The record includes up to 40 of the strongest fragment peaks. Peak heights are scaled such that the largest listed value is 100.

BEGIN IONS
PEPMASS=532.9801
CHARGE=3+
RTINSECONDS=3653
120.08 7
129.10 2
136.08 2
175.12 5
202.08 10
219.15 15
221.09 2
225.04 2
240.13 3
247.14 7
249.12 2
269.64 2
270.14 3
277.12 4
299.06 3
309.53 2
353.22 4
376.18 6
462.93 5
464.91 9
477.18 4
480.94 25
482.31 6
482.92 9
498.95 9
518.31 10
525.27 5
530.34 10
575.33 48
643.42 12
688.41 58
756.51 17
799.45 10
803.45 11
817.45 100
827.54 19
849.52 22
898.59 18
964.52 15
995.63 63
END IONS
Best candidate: SNIVGMPAALLLNKR
Certainty: secure, 99%
Monoisotopic mass: 1595.9181 Da; Cleavages seen: 8 of 14; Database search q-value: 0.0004; Protein: Uncharacterized protein (CHLRE_17g698450v5, A0A2K3CNR2); Location: 194-208; Taxon: Chlamydomonas reinhardtii
Peak labels:
- y1, 175.12
- y4, 530.34
- y5, 643.42
- y6, 756.51
- y7, 827.54
- y8, 898.59
- y9, 995.63
- b2, 202.08
- internal-PAA, 240.13
- internal-PAAL, 353.22

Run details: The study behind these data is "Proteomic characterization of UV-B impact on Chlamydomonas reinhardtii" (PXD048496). Sampled organism(s): Chlamydomonas reinhardtii. The sample: material: cells, membrane-enriched pellet; treatment: UV-B; time: 16 h; medium: High Salt Medium. Digestion was done with trypsin. MS used: Q Exactive HF.